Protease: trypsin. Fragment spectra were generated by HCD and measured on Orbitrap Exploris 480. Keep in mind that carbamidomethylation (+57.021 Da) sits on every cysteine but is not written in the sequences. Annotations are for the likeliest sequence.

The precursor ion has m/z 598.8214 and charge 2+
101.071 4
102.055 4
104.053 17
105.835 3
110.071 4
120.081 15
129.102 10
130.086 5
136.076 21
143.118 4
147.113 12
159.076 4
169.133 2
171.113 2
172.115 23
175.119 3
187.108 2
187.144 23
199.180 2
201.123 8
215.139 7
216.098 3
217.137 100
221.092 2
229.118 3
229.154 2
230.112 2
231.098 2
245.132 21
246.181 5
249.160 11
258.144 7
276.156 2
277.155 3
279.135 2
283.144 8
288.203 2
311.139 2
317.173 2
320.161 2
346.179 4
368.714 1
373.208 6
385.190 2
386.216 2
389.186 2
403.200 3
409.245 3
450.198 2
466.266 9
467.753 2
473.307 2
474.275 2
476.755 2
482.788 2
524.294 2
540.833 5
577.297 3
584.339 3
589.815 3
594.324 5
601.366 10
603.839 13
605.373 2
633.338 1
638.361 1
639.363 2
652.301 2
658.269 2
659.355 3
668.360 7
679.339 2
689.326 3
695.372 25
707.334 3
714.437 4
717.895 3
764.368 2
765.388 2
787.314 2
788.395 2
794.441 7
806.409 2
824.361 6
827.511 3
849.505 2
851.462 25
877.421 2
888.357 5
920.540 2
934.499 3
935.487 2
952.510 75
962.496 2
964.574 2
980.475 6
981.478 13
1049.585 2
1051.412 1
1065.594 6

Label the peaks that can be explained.
147.113 (y_1) | 246.181 (y_2) | 409.245 (y_3) | 466.266 (y_4) | 594.324 (y_5) | 695.372 (y_6) | 794.441 (y_7) | 851.462 (y_8) | 952.510 (y_9) | 476.755 (y_9^2) | 1065.594 (y_10) | 245.132 (b_2) | 346.179 (b_3) | 403.200 (b_4) | 788.395 (b_8) | 129.102 (y_1-H2O) | 130.086 (y_1-NH3) | 229.154 (y_2-NH3) | 577.297 (y_5-NH3) | 934.499 (y_9-H2O) | 935.487 (y_9-NH3) | 467.753 (y_9-H2O^2) | 524.294 (y_10-H2O^2) | 385.190 (b_4-H2O) | 217.137 (a_2) | 589.815 (precursor-H2O^2) | 159.076 (int. TG) | 187.144 (int. IT-CO) | 201.123 (int. VT) | 215.139 (int. IT) | 221.092 (int. GY) | 230.112 (int. TQ) | 258.144 (int. TGV) | 320.161 (int. GYV) | 450.198 (int. TQGY) | 101.071 (Imm-Q) | 104.053 (Imm-M) | 136.076 (Imm-Y)

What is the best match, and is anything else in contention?
MITGVTQGYVK
Est. probability: 0.99
Other possibilities: n/a

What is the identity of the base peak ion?
m/z 217.137 corresponds to a_2, i.e. the first 2 residues (MI), charge 1+, minus CO.

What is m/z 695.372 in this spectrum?
m/z 695.372 = y_6; the last 6 residues (TQGYVK), charge 1+.

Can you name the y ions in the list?
y1, y2, y3, y4, y5, y6, y7, y8, y9 and y10.

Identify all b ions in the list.
b2, b3, b4 and b8.